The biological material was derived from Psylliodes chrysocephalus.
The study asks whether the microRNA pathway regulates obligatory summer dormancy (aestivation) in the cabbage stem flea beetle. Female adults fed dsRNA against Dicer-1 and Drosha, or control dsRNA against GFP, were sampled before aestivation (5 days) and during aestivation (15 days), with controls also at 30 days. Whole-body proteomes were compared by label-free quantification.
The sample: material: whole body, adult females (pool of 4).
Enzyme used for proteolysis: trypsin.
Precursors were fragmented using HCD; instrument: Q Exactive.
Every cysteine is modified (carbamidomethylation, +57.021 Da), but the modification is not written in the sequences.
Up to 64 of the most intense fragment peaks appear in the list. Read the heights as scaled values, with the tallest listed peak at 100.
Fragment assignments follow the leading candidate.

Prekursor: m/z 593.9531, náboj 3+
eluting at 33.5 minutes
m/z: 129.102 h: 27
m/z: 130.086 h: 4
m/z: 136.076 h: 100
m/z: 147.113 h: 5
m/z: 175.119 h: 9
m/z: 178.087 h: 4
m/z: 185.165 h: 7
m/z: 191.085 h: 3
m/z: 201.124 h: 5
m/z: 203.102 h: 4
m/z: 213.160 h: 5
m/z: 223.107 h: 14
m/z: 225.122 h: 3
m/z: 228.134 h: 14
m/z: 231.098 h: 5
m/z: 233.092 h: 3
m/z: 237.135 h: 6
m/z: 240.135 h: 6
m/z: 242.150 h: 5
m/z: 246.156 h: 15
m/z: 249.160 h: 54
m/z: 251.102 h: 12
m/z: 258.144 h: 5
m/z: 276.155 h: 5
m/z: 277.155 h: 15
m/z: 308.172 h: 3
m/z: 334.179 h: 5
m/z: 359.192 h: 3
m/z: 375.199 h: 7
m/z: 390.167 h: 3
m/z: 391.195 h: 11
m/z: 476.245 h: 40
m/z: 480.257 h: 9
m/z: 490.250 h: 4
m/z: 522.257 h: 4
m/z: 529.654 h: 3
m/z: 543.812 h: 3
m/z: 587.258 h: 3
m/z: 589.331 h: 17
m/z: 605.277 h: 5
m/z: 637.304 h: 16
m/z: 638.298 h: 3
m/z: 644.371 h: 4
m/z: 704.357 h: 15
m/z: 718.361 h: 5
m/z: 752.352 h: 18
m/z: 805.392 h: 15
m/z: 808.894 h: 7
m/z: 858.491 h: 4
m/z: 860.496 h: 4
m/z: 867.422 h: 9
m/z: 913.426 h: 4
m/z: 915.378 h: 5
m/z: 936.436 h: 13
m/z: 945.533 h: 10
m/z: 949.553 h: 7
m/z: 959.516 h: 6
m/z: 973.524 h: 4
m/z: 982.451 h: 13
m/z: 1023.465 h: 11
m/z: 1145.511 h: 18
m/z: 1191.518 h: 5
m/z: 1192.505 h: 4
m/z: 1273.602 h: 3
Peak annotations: y1 (175.119); y2 (246.156); y3 (375.199); y4 (476.245); y5 (589.331); y6 (704.357); y7 (867.422); y8 (982.451); y9 (1145.511); y10 (1273.602); y10²⁺ (637.304); y12²⁺ (752.352); y13²⁺ (808.894); b2 (277.155); b7 (913.426); b9 (1191.518); b6-NH3²⁺ (391.195); b9-H2O²⁺ (587.258); a2 (249.160); int(TE-CO) (203.102); int(TE) (231.098); int(EK-H2O) (240.135); int(EK) (258.144); int(TEK) (359.192); int(TEKY) (522.257); imm Y (136.076)
Top candidate: YLTEKYDYDITEAR
Posterior probability: 0.99
Could also be: n/a
Molecular formula: C80H118N18O28
Calculated monoisotopic mass: 1778.8363 Da
Intensity explained: 62%
From protein: Tr-type G domain-containing protein (PSYICH_LOCUS7220, A0A9P0CXX5)
Protein's organism: Psylliodes chrysocephalus
Measured neutral mass: 1778.837 Da
Order taken from the database: T3-E4
Probably co-isolated: YSMSLDVDEK, charge 2, m/z 593.77; its peaks: y1 (147.113); b2 (251.102); y2 (276.155); y4 (490.250); y5 (605.277); y6 (718.361); y7 (805.392); y8 (936.436); y9 (1023.465)